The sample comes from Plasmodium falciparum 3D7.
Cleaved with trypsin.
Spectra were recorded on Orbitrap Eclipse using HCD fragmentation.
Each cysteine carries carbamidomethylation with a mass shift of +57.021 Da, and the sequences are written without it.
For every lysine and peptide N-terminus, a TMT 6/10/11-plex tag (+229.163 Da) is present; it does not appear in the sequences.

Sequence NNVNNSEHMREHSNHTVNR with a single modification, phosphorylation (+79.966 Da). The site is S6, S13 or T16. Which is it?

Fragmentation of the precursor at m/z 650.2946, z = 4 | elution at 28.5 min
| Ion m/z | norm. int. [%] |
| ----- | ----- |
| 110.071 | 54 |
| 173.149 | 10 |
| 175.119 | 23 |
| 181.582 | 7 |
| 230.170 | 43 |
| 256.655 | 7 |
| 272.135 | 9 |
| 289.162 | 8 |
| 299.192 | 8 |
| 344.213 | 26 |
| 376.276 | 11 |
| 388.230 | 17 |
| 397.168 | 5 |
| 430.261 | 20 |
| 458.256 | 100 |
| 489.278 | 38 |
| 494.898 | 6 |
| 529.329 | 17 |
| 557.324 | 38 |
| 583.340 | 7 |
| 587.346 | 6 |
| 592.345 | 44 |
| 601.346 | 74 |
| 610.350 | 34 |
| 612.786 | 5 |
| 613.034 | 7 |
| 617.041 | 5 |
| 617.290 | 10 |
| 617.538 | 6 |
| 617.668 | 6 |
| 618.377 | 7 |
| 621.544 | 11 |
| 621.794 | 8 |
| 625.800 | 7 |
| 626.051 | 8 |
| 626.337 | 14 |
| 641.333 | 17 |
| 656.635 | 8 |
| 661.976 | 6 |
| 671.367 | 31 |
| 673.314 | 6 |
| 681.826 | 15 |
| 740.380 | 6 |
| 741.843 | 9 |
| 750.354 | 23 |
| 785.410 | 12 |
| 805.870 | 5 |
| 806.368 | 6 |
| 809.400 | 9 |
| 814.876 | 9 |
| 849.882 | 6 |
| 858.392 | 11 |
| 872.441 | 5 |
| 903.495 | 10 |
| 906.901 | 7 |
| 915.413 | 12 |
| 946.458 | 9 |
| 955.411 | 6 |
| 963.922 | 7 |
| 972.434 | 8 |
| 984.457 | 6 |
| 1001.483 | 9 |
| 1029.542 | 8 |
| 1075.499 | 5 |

The evidence from y4 at 489.278, y5 at 626.337 and y6 at 740.380 fits S13 and not T16. It is S13, and not S6, that fits b6 at 872.441 and b7 at 1001.483. With the modification at S13, the peptide reads NNVNNSEHMREHS[Phospho]NHTVNR.

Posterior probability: 99%
Peak annotations: y1 at 175.119, y2 at 289.162, y3 at 388.230, y4 at 489.278, y5 at 626.337, y6 at 740.380, b1 at 344.213, b2 at 458.256, b3 at 557.324, b4 at 671.367, b5 at 785.410, b6 at 872.441, b7 at 1001.483, y2-NH3 at 272.135, y7-H3PO4 at 809.400, y8-H3PO4 at 946.458, y9-H3PO4 at 1075.499, y11-H3PO4²⁺ at 681.826, y12-H3PO4²⁺ at 750.354, y13-H3PO4²⁺ at 814.876, y14-H3PO4²⁺ at 858.392, y15-H3PO4²⁺ at 915.413, y16-H3PO4²⁺ at 972.434, b7-NH3 at 984.457, a2 at 430.261, a3 at 529.329, prec-H3PO4⁴⁺ at 625.800, imm. H at 110.071, cleaved tag at 230.170, prec-H3PO4⁴⁺ iso1 at 626.051